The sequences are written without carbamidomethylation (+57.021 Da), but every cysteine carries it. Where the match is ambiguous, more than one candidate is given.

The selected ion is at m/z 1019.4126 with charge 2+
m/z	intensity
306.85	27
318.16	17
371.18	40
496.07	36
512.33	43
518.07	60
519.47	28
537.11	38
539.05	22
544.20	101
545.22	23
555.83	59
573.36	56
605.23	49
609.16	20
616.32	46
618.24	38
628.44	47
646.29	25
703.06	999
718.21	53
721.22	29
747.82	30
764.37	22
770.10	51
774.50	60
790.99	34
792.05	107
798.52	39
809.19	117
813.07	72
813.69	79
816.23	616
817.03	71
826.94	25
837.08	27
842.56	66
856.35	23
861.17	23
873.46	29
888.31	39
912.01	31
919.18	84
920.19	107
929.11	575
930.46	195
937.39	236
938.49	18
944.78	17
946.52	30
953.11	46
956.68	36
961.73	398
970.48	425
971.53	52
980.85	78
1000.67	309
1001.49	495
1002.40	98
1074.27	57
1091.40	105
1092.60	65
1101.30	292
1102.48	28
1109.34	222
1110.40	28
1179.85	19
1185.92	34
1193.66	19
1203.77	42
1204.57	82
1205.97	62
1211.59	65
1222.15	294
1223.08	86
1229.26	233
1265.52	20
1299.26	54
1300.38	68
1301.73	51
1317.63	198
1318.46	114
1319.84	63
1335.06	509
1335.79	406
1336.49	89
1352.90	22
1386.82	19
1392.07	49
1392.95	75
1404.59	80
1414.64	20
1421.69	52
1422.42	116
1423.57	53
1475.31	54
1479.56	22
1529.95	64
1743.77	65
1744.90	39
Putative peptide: LNSDDTYQTALLSGS(+79.97)DEE
Confidence: highly likely, 95%
Next best: -
Formula: C80H125N20O40P | Backbone bonds with an ion: 9 of 17 | Species: Homo sapiens | Precursor neutral mass: 2036.811 Da | Stretches of unproven order: L1-T6, S15-E18
Identified fragments: 703.06 = y6; 816.23 = y7 +L; 929.11 = y8 +L; 1000.67 = y9 +A; 1101.30 = y10 +T; 1229.26 = y11 +Q; 646.29 = b6; 809.19 = b7 +Y; 937.39 = b8 +Q; 1109.34 = b10 +TA; 1222.15 = b11 +L; 1335.79 = b12 +L; 1422.42 = b13 +S; 1479.56 = b14 +G; 518.07 = y5-H3PO4; 605.23 = y6-H3PO4; 718.21 = y7-H3PO4; 792.05 = b7-NH3; 919.18 = b8-H2O; 920.19 = b8-NH3; 1091.40 = b10-H2O; 1204.57 = b11-H2O; 1317.63 = b12-H2O; 1404.59 = b13-H2O; 618.24 = a6; 970.48 = precursor-H3PO4 2+; 817.03 = y7 M+1; 938.49 = b8 M+1; 1102.48 = y10 M+1; 1110.40 = b10 M+1; 1223.08 = b11 M+1; 1423.57 = b13 M+1

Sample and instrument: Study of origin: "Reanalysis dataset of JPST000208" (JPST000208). In terms of species, the sample is from Homo sapiens. Sample conditions: material: cultured cells; health: colorectal cancer; mixed cell lines: SW480 (non-metastatic) and SW620 (metastatic). The proteins were cleaved with trypsin. MS/MS acquired on LTQ Orbitrap Velos. Expect fragment mass errors of up to 0.5 m/z.